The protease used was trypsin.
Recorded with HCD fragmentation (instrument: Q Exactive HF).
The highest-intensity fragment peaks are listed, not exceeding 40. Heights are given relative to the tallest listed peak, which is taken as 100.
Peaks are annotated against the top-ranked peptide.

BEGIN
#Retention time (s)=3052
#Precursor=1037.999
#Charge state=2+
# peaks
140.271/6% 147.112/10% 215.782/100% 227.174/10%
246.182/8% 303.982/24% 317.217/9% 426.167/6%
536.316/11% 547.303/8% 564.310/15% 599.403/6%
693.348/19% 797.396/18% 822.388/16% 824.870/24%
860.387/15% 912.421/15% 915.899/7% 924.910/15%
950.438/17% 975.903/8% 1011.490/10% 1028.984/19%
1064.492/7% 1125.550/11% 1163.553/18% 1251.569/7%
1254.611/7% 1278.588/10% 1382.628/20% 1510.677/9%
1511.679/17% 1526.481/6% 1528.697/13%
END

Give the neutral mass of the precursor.
2073.983 Da = 2 × (m/z − 1.00728).

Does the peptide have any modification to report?
No modifications to list.

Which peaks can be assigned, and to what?
  147.112 y1
  227.174 b2
  246.182 y2
  317.217 y3
  536.316 a5
  547.303 y5
  564.310 b5
  693.348 b6
  797.396 y7
  822.388 b7
  824.870 y14^2+
  860.387 y15^2+
  912.421 y8
  915.899 y16-18^2+
  924.910 y16^2+
  950.438 b8
  1011.490 y9
  1028.984 precursor-18^2+
  1064.492 b9
  1163.553 b10
  1278.588 b11
  1382.628 y12
  1510.677 b13-18
  1511.679 y13
  1528.697 b13

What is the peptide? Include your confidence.
LLEAHEEQNVDSYTEAVK, probability 99%

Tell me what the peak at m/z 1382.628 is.
m/z 1382.628 represents y12, namely the last 12 residues (EQNVDSYTEAVK), charge 1+.

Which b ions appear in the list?
b2, b5, b6, b7, b8, b9, b10, b11 and b13.